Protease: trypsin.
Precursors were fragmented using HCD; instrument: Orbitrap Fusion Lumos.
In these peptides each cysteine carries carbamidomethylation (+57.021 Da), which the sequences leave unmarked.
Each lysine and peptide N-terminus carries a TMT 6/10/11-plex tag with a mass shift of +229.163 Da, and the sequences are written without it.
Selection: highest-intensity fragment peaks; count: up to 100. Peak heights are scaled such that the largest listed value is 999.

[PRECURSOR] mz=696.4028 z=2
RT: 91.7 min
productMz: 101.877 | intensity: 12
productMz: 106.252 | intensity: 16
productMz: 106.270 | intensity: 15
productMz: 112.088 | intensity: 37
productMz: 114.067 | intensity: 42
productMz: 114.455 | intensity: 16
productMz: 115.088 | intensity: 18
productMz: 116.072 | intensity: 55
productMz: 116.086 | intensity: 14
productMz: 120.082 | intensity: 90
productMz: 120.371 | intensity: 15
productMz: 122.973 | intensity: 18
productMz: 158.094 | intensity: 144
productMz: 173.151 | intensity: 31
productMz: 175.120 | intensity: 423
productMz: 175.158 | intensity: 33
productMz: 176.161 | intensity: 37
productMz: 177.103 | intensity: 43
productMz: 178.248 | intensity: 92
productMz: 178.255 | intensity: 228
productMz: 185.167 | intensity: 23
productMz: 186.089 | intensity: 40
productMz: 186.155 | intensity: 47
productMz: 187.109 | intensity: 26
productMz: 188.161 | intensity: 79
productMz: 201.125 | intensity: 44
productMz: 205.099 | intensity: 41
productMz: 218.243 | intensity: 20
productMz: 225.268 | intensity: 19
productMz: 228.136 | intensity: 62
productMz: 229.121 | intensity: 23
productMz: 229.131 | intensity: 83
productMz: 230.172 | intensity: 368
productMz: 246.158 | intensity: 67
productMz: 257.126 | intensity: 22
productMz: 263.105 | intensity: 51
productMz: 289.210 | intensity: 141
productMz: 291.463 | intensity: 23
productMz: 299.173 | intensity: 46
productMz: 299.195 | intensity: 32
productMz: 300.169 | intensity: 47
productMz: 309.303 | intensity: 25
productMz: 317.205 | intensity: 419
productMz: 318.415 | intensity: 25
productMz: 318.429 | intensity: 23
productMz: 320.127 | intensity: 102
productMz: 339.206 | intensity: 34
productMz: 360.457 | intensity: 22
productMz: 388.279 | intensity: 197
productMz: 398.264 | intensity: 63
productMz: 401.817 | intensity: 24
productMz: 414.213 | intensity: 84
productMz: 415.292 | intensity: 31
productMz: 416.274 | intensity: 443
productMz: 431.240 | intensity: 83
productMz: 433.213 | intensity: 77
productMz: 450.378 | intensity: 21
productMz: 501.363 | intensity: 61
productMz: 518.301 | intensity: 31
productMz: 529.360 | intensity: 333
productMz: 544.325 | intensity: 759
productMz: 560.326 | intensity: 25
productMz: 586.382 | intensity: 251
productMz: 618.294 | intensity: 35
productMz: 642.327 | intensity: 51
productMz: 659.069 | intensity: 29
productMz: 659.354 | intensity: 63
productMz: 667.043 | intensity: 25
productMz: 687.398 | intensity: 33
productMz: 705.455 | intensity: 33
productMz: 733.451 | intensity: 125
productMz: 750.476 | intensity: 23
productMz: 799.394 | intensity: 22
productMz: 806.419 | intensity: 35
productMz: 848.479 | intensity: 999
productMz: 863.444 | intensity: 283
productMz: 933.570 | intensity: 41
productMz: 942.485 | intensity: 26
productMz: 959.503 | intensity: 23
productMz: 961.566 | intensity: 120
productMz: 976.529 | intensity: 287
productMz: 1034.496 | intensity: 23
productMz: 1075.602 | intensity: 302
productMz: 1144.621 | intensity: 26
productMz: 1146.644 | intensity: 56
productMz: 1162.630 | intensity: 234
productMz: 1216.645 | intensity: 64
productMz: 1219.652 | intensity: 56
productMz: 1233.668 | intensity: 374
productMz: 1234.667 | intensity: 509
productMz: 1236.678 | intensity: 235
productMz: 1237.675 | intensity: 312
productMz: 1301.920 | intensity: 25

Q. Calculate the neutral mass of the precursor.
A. It comes to 1390.791 Da, via (m/z − 1.00728) × 2.

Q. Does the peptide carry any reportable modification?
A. None to report.

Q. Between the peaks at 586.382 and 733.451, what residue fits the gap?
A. Difference 147.069, in line with phenylalanine (F) (residue mass 147.068).

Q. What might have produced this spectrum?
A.
#1 SVIGFDINAAR [0.99]

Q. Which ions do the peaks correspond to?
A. {"175.12": "y1", "246.16": "y2", "431.24": "y4", "544.33": "y5", "659.35": "y6", "806.42": "y7", "863.44": "y8", "976.53": "y9", "317.21": "b1", "416.27": "b2", "529.36": "b3", "586.38": "b4", "733.45": "b5", "848.48": "b6", "961.57": "b7", "1075.60": "b8", "1146.64": "b9", "158.09": "y1-NH3", "229.13": "y2-NH3", "300.17": "y3-NH3", "414.21": "y4-NH3", "642.33": "y6-NH3", "959.50": "y9-NH3", "398.26": "b2-H2O", "289.21": "a1", "388.28": "a2", "501.36": "a3", "705.46": "a5", "933.57": "a7", "687.40": "prec-H2O++", "177.10": "int. GF-CO", "186.09": "int. NA", "201.13": "int. DI-CO", "205.10": "int. GF", "228.14": "int. IN", "229.12": "int. DI", "257.13": "int. NAA", "263.11": "int. FD", "299.17": "int. INA", "320.13": "int. GFD", "433.21": "int. IGFD", "112.09": "imm(R-NH3)", "120.08": "imm(F)", "230.17": "intact tag"}

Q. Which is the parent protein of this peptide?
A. Nucleotide sugar dehydrogenase (Dhaf_4504, B8FWK7), residues 51 to 61.